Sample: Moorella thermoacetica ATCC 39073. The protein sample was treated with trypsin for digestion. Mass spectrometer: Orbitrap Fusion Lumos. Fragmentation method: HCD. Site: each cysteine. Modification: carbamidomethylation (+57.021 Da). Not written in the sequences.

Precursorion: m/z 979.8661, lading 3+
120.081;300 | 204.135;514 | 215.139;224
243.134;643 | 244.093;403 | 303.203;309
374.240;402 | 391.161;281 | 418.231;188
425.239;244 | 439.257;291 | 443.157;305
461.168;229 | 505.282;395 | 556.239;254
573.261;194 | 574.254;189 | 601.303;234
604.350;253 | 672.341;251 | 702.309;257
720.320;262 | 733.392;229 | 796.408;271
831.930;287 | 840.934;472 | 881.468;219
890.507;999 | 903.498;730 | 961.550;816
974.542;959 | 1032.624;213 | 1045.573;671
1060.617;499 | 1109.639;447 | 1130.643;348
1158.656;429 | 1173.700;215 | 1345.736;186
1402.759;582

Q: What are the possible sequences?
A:
1) QDFSLEPPRPTLLDAVIAAGLEVMAVGK [confident]

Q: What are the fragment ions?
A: 120.081: F immonium, 204.135: y2+, 215.139: int. TL, 244.093: b2+, 303.203: y3+, 374.240: y4+, 391.161: b3+, 461.168: b4-NH3+, 505.282: y5+, 574.254: b5-NH3+, 604.350: y6+, 702.309: b6-H2O+, 720.320: b6+, 733.392: y7+, 796.408: b14-H2O++, 831.930: b15-H2O++, 840.934: b15++, 881.468: b16-H2O++, 903.498: y9+, 974.542: y10+, 1045.573: y11+, 1109.639: y22++, 1158.656: y12+
Probably co-isolated: IELTVGGSAGVTGTVVVAEAK, charge 2, m/z 979.54; its peaks: 243.134: b2+, 418.231: y4+, 1130.643: y12+, 1345.736: y15+, 1402.759: y16+